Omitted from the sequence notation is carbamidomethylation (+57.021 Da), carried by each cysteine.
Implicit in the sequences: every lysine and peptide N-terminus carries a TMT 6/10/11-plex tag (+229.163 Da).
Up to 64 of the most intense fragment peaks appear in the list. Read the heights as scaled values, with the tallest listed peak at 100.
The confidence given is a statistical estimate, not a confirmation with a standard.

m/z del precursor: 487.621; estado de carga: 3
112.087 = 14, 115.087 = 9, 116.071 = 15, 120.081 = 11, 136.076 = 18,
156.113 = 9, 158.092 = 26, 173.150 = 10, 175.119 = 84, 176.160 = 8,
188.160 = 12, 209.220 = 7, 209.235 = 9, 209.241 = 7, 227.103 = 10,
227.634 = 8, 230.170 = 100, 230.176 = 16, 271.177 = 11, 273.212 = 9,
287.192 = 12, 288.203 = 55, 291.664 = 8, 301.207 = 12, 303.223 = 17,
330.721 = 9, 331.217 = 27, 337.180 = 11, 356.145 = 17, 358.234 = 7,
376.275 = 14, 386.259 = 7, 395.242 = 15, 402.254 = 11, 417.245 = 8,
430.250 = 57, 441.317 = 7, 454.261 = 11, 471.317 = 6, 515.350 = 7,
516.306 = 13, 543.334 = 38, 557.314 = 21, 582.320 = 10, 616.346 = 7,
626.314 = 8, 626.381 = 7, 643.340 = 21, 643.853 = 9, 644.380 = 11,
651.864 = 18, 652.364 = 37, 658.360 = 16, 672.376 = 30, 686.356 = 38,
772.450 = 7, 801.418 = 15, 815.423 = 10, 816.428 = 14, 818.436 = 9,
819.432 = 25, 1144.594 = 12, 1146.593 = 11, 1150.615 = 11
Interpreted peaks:
ion	m/z
R-NH3 immonium	112.09
y1-NH3+	158.09
y1+	175.12
cleaved tag	230.17
a1+	273.21
b1+	301.21
y3++	330.72
y4++	395.24
a2+	402.25
b2+	430.25
y2-NH3+	515.35
y6++	516.31
b3+	543.33
a4+	644.38
b4+	672.38
y4-NH3+	772.45
b5+	801.42
Matches: {"AELEEQKR": "99%"}
Modified residues: only the fixed ones
Calculated mass: 1459.8400 Da
Explained intensity: 41%
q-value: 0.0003
Measured neutral mass: 1459.841 Da
Order not shown by the fragments: Q6-K7

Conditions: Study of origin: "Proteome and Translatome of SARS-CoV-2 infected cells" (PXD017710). The origin of the sample is Homo sapiens. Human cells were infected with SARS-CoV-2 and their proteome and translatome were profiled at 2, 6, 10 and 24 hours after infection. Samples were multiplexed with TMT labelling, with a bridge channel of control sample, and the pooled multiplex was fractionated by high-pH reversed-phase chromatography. Recorded for this sample: run type: fraction series; material: cells; fraction: 2. The protease used was trypsin. How were the spectra acquired? On Q Exactive HF, using HCD.